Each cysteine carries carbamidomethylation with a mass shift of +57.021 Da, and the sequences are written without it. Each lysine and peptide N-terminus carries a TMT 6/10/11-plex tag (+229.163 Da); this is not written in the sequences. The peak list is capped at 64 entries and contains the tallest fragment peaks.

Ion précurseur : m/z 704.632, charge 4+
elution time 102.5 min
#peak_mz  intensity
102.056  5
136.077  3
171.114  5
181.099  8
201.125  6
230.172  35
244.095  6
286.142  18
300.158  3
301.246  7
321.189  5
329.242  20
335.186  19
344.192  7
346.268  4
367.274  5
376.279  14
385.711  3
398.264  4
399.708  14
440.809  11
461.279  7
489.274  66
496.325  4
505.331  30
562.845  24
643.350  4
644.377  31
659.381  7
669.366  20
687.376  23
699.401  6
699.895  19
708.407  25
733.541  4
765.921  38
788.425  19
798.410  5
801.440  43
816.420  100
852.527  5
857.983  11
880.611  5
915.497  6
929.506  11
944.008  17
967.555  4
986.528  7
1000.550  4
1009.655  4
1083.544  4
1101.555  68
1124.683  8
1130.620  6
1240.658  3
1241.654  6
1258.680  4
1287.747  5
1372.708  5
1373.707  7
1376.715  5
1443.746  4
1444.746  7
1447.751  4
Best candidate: VCPTELGDLADQYDEFKK (very high, 99%)
Modified residues: only the fixed ones; Formula: C117[13C]12H202N25[15N]3O39S; Explained intensity: 85%; Cleavages seen: 16 of 17; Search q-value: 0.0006; Protein match: Alkyl hydroperoxide reductase C (Dhaf_0476, B8FTZ4); Organism: Desulfitobacterium hafniense; Observed mass: 2814.499 Da; Order taken from the database: P3-T4
Matched peaks: 816.420 is b5, 1101.555 is b8, 489.274 is b2, 801.440 is y9^2, 765.921 is y8^2, 230.172 is whole tag, 644.377 is y6^2, 505.331 is y4^2, 708.407 is y7^2, 562.845 is y5^2, 687.376 is b4, 329.242 is b1, 669.366 is b4-H2O, 788.425 is a5, 699.895 is y7-NH3^2, 286.142 is internal LGD, 944.008 is y12^2, 376.279 is y1, 929.506 is b6, 440.809 is y3^2, 857.983 is y10^2, 1124.683 is y5, 461.279 is a2, 301.246 is a1, 659.381 is a4, 986.528 is b7, 244.095 is internal DQ, 915.497 is y11^2, 699.401 is y7-H2O^2, 880.611 is y3, 798.410 is b5-H2O, 102.056 is imm(E), 1287.747 is y6, 171.114 is internal LG, 367.274 is y2^2, 733.541 is y2, 1009.655 is y4, 1083.544 is b8-H2O, 496.325 is y4-H2O^2, 1000.550 is y13^2, 300.158 is internal ELG, 136.077 is imm(Y)

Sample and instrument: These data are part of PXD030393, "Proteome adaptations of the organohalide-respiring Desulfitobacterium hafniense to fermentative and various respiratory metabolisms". The sample originates from Desulfitobacterium hafniense DCB-2. Sample details: strain: DCB-2; material: cells; extract: OFF-Gel peptide fraction; fraction: 01. The protease used was trypsin. The instrument in this experiment was Orbitrap Fusion Lumos; ions were fragmented by HCD.